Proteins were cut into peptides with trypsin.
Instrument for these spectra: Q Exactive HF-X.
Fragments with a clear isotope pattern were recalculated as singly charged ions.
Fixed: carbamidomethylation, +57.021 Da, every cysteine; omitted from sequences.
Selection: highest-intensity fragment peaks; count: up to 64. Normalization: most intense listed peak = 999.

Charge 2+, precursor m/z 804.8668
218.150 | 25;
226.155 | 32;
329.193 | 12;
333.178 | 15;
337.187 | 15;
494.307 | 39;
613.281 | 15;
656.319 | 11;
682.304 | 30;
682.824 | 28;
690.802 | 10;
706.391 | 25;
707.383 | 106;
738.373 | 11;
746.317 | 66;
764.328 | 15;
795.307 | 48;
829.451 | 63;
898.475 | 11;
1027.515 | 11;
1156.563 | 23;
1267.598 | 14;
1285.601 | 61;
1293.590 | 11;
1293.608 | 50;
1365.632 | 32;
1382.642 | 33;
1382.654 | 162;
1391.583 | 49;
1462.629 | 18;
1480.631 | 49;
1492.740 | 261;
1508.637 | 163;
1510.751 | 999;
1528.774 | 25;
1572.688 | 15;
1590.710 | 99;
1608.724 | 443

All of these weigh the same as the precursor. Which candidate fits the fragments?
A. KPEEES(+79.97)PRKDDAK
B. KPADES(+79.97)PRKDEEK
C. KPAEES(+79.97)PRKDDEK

KPEEES(+79.97)PRKDDAK, candidate A. Ion matches (b and y): 8 for A, 3 for B and 3 for C.

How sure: confident
Ions assigned:
1608.724,prec
1382.654,y12-H3PO4
829.451,y7
1285.601,y11-H3PO4
1293.608,b11-H3PO4
1391.583,b11
1480.631,y12
226.155,b2
682.304,b6-H3PO4
682.824,b12-H3PO4++
218.150,y2
1156.563,y10-H3PO4
1462.629,b12
613.281,b5
333.178,y3
337.187,b3-H2O
898.475,y8-H3PO4
1027.515,y9-H3PO4